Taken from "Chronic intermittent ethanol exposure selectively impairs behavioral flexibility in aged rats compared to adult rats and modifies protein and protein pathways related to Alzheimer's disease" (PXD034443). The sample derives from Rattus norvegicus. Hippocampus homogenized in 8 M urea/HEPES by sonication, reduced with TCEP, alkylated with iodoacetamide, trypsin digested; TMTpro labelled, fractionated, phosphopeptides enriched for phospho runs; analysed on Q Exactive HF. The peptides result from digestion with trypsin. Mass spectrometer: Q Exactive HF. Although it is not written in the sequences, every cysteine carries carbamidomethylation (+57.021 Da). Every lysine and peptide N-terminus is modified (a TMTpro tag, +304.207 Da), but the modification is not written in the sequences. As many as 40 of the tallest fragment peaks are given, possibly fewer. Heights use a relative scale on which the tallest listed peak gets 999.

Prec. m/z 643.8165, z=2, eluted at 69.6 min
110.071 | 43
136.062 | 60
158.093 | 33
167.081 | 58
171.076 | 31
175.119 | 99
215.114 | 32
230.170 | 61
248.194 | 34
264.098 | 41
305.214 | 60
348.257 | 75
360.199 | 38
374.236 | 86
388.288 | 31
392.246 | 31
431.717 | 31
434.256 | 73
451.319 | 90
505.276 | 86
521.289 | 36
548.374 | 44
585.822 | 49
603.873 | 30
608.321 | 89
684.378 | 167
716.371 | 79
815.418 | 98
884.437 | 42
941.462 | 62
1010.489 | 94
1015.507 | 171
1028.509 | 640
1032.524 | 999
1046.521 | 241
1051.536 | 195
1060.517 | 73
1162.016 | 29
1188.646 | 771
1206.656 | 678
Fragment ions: 684.378 y7+; 175.119 y1+; 815.418 y8+; 505.276 b2-H3PO4+; 716.371 b4-H3PO4+; 305.214 intact tag; 360.199 y4+; 158.093 y1-NH3+; 215.114 y2-NH3+
Call: S(ph)MPNLGAGR, probability 0.90
Monoisotopic mass: 1285.6175 Da | Backbone bonds with an ion: 4 of 8 | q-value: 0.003 | From protein: Adhesion G protein-coupled receptor L2 (Adgrl2, O88923) | Species: Rattus norvegicus | Precursor neutral mass: 1285.618 Da | Order taken from the database: P3-L5, G6-G8